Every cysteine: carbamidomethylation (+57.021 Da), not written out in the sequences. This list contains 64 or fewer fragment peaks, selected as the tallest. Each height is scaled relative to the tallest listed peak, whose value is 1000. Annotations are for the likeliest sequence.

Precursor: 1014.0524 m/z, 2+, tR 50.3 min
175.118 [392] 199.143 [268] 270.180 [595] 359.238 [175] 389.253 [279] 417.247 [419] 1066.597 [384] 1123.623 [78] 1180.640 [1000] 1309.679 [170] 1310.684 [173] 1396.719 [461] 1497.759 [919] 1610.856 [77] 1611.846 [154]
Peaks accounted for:
y12	1180.640
y15	1497.759
b3	270.180
y14	1396.719
b4	417.247
y1	175.118
y10	1066.597
a4	389.253
b2	199.143
y3	359.238
y13 M+1	1310.684
y13	1309.679
y11	1123.623
y16	1610.856
Candidate sequences: {"VVAFITSEGGPTSHTAILAR": "99%"}
Mods: none
Formula: C90H147N25O28
Monoisotopic mass: 2026.0847 Da
Explained intensity: 97%

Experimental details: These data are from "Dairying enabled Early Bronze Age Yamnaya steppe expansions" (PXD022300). The sample: organism: Homo sapiens; material: dental calculus (ancient). Cleaved with trypsin. The data come from Q Exactive HF.